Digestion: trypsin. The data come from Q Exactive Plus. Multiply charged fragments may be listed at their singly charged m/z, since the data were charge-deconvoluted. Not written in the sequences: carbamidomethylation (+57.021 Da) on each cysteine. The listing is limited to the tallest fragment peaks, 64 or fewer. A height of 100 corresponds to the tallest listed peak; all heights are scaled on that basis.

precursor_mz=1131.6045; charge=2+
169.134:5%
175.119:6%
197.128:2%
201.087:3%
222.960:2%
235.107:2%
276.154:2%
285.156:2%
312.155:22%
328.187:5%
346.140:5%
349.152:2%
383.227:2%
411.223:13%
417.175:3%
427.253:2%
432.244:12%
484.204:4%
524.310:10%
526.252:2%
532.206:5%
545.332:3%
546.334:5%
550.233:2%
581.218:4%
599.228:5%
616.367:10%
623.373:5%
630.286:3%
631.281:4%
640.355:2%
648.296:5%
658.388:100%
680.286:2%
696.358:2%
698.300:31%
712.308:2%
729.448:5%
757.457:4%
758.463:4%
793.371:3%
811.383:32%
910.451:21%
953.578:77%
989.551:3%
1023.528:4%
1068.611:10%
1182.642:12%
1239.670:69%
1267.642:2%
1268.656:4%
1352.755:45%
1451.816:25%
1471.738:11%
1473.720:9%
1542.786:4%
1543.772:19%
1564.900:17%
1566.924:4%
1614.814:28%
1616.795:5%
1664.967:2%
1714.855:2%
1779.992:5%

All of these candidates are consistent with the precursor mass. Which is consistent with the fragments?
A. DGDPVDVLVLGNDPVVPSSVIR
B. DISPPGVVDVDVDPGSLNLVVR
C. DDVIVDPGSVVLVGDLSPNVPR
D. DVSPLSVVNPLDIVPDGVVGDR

Best fit: A

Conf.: 0.99
Interpreted peaks: {"175.119": "y1", "658.388": "y6", "757.457": "y7", "953.578": "y9", "1068.611": "y10", "1182.642": "y11", "1239.670": "y12", "1352.755": "y13", "1451.816": "y14", "1564.900": "y15", "484.204": "b5", "599.228": "b6", "698.300": "b7", "811.383": "b8", "910.451": "b9", "1023.528": "b10", "581.218": "b6-H2O", "680.286": "b7-H2O", "793.371": "b8-H2O", "169.134": "PV-CO internal", "197.128": "PV internal", "285.156": "LGN internal", "312.155": "DPV internal", "328.187": "DVL internal", "383.227": "VVPS internal", "411.223": "PVDV internal", "427.253": "VDVL internal", "524.310": "PVDVL internal", "623.373": "PVDVLV internal"}